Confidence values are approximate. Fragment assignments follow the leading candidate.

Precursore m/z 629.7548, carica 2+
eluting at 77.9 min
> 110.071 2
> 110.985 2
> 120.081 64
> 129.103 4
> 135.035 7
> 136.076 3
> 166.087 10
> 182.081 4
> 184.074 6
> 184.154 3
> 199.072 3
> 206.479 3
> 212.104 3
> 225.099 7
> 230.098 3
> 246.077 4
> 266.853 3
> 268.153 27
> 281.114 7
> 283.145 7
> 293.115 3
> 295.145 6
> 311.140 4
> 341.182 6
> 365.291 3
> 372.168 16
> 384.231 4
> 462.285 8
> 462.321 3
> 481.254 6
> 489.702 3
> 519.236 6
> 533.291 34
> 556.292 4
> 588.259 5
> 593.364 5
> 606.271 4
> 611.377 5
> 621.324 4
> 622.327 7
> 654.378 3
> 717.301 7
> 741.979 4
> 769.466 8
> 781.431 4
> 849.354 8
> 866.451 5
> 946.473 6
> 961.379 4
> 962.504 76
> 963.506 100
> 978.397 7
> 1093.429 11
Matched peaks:
m/z 166.087: y1 +F
m/z 281.114: y2 +D
m/z 225.099: b2 +SH
m/z 372.168: b3 +F
m/z 519.236: b4 +F
m/z 606.271: b5 +S
m/z 849.354: b7 +EN
m/z 978.397: b8 +E
m/z 489.702: b8^2
m/z 1093.429: b9 +D
m/z 588.259: b5-H2O
m/z 717.301: b6-H2O
m/z 961.379: b8-NH3
m/z 110.071: immonium H
m/z 120.081: immonium F
Best candidate: SHFFSENEDF
Estimated confidence: high, 99%
Molecular formula: C57H71N13O20
Error: +1.0 ppm
Cleavages seen: 7 of 9
Protein: E3 ubiquitin-protein ligase TRIM32 (TRIM32, Q13049)
Residues: 566-575

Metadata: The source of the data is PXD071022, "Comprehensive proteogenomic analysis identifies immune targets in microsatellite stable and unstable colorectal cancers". The specimen is from Homo sapiens. Sample details: material: primary tumor tissue (colon); clinical group: colorectal adenocarcinoma; extract: HLA class I peptides (W6/32 immunoprecipitation). Note that the peptides were measured with no protease digestion. Instrument used: Orbitrap Ascend.